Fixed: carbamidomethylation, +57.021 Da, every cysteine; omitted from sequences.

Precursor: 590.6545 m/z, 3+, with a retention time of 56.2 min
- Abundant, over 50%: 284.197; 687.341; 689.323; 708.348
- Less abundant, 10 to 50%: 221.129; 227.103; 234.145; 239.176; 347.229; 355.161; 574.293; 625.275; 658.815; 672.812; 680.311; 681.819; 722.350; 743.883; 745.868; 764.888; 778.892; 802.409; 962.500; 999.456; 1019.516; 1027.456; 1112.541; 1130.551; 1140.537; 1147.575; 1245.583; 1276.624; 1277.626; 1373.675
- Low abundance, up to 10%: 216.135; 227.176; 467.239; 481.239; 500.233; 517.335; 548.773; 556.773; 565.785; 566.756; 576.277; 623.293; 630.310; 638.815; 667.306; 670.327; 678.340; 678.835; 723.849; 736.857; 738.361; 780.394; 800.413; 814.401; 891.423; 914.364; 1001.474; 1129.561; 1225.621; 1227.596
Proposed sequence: no peptide assigned
Neutral mass: 1768.942 Da

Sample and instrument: The specimen is from Galleria mellonella. The sample: material: saliva; time: larva; medium: beeswax. The digest was prepared with trypsin. What were the spectra measured on? Q Exactive HF.